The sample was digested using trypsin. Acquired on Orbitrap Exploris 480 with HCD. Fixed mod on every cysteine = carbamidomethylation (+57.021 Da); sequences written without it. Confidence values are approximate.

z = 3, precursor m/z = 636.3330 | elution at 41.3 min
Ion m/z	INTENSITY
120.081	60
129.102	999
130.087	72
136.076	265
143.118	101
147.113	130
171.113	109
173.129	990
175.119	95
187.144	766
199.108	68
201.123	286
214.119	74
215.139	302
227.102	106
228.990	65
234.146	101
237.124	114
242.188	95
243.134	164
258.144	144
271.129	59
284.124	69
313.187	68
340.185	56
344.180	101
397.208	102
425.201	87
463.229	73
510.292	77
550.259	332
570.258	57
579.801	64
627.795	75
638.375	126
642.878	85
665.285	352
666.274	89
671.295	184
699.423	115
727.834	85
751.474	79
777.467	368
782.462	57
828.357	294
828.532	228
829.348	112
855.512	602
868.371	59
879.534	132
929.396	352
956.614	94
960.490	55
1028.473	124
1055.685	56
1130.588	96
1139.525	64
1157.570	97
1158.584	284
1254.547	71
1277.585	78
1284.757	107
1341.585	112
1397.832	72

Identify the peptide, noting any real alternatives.
IKPELGIQVTYDSSSNR
Reliability: 99%

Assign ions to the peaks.
immonium Y (136.076), y1 (175.119), b2 (242.188), int PEL (340.185), int PELG (397.208), y4 (463.229), int PELGI (510.292), y5 (550.259), y10-NH3++ (570.258), b6 (638.375), y6 (665.285), b7 (751.474), y7 (828.357), b8 (879.534), y8 (929.396), y9 (1028.473)

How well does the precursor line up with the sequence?
The error is -1.3 ppm, given a calculated m/z of 636.3338.